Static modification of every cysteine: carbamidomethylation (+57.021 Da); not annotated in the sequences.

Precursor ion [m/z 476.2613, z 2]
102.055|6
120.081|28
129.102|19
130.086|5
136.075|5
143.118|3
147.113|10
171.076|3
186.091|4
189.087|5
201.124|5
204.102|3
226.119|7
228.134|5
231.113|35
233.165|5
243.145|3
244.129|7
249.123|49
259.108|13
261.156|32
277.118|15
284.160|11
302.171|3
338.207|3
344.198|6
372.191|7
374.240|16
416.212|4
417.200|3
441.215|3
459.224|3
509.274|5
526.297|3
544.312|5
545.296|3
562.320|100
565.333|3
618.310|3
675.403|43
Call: EFISTLNK
How sure: 99%
Modified residues: none
Calculated monoisotopic mass: 950.5073 Da
Explained intensity: 82%
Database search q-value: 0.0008
Ion assignments: y1 147.113, y2 261.156, y3 374.240, y5 562.320, y6 675.403, y6^2 338.207, b2 277.118, y1-18 129.102, y1-17 130.086, y2-18 243.145, y2-17 244.129, y5-18 544.312, y5-17 545.296, b2-18 259.108, b3-18 372.191, b4-18 459.224, a1 102.055, a2 249.123, internal-ST-18 171.076, internal-ST 189.087, internal-IS 201.124, internal-LN 228.134, internal-IST-18 284.160, internal-IST 302.171, internal-STLN 416.212, immonium F 120.081

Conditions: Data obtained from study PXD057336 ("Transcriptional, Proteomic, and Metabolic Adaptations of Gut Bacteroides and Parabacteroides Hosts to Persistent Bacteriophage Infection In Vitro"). Proteolytic enzyme: trypsin. Acquisition details: instrument Orbitrap Exploris 480, fragmentation HCD.